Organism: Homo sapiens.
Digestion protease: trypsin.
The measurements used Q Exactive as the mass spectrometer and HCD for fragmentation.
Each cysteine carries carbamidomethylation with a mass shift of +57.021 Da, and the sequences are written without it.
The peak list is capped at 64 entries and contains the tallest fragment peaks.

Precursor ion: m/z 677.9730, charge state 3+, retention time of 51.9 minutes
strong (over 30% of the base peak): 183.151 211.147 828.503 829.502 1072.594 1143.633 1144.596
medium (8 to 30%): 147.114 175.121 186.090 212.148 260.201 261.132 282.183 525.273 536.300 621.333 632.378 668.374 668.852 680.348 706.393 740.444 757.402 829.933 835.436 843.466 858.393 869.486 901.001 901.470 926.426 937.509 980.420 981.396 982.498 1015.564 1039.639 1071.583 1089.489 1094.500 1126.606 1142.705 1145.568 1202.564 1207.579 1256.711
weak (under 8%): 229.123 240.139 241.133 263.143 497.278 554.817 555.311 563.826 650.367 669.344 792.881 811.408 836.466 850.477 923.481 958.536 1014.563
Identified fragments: 175.12 is y1; 680.35 is y6; 926.43 is y8; 1089.49 is y9; 1202.56 is y10; 858.39 is y15^2; 186.09 is b3
Likeliest peptide: GGAMMGSTHIYDMSTVMSR (90%)
Chemical formula: C82H134N24O28S4 | Theoretical neutral mass: 2030.8682 Da | Mass error: +14.2 ppm | Backbone bonds with an ion: 7 of 18 | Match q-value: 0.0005 | Order not fixed by the main ion series: G1-A3, M5-H9, D12-M13, S14-S18